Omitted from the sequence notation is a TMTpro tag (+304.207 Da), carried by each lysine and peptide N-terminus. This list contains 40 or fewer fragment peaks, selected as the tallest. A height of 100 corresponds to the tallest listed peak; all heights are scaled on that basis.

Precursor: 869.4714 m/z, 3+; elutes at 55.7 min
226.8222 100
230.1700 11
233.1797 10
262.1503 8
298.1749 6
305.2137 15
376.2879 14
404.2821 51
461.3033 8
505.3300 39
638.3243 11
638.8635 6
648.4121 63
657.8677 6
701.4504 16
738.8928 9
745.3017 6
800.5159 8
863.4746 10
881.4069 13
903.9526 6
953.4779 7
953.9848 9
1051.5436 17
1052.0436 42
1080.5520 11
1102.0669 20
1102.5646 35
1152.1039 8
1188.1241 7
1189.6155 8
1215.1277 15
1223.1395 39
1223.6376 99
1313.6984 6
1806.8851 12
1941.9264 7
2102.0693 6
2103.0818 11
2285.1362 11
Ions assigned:
m/z 262.1503: y2+ +SR
m/z 638.3243: y5+ +NYV
m/z 881.4069: y7+ +NE
m/z 1313.6984: y8+ +K
m/z 738.8928: y9++ +Y
m/z 1806.8851: y12+ +NSE
m/z 903.9526: y12++
m/z 953.4779: y13++ +V
m/z 2102.0693: y15+ +PV
m/z 1051.5436: y15++
m/z 1102.0669: y16++ +T
m/z 404.2821: b1+ +V
m/z 505.3300: b2+ +T
m/z 701.4504: b4+ +PV
m/z 800.5159: b5+ +V
m/z 376.2879: a1+
m/z 863.4746: parent-H2O+++
m/z 298.1749: internal-TPV
m/z 305.2137: cleaved tag
m/z 953.9848: y13++ 13C
m/z 1052.0436: y15++ 13C
m/z 1102.5646: y16++ 13C
m/z 2103.0818: y15+ 13C
First choice: VTPVVNSEYKNENYVSR
P(correct): 99%
Mods: only the fixed ones
Monoisotopic mass: 2605.3997 Da
Error: -2.8 ppm
Matched intensity: 47%
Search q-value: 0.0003
Taxon: Bdellovibrio bacteriovorus
Order taken from the database: P3-V4, N6-E8, N11-E12, N13-V15, S16-R17

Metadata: Species: Bdellovibrio bacteriovorus HD100. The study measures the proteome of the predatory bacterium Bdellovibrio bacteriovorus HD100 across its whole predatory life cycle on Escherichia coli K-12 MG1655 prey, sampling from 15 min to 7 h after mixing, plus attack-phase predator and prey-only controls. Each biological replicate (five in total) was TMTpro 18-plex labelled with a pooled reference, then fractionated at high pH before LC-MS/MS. For digestion, trypsin was used. Mass spectrometer: Orbitrap Fusion Lumos.